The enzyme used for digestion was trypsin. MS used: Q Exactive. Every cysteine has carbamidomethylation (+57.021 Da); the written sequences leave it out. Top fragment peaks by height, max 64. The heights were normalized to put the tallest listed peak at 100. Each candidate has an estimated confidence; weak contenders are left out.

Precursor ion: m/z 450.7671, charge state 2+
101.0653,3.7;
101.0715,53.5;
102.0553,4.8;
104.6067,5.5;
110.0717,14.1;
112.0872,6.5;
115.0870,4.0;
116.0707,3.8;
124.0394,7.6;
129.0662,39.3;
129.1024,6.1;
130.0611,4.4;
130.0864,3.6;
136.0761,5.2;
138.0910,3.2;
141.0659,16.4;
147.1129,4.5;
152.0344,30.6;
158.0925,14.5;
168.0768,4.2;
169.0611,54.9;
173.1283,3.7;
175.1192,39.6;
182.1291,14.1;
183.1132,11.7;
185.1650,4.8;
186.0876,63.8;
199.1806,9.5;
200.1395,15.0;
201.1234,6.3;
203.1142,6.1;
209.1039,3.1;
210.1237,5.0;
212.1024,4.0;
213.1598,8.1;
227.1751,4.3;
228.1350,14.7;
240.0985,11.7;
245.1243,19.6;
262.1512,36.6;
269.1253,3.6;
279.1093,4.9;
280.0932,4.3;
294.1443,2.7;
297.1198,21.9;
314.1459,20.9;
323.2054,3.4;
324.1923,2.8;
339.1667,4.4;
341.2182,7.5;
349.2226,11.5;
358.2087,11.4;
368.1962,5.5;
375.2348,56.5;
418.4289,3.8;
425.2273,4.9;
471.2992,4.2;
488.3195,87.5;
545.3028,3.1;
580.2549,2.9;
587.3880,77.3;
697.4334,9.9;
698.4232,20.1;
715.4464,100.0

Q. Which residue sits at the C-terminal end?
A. Arginine, written R.

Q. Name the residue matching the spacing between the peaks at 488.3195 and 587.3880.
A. Observed 99.0685, residue mass 99.0684, matched to valine (V).

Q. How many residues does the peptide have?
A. A total of 8 residues.

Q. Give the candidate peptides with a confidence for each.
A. GQQVILSR 0.99

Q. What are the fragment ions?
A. {"y6": 715.45, "y4": 488.32, "y5": 587.39, "b2": 186.09, "y3": 375.23, "b2-NH3": 169.06, "immonium Q": 101.07, "y1": 175.12, "y2": 262.15, "b3-NH3": 297.12, "b3": 314.15, "y6-NH3": 698.42, "y2-NH3": 245.12, "internal QV-CO": 200.14, "internal QV": 228.14, "a2": 158.09, "internal LS-H2O": 183.11, "y6-H2O(2+)": 349.22, "y3-NH3": 358.21, "y6-H2O": 697.43, "internal IL-CO": 199.18, "internal VI": 213.16, "internal QVI": 341.22, "immonium R-NH3": 112.09, "internal LS": 201.12, "internal VI-CO": 185.17, "internal IL": 227.18, "b2-H2O": 168.08, "internal LS-CO": 173.13}

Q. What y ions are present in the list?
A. y1, y2, y3, y4, y5 and y6.

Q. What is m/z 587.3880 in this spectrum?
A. m/z 587.3880 is y5: the last 5 residues (VILSR), charge 1+.

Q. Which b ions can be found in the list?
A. b2 and b3.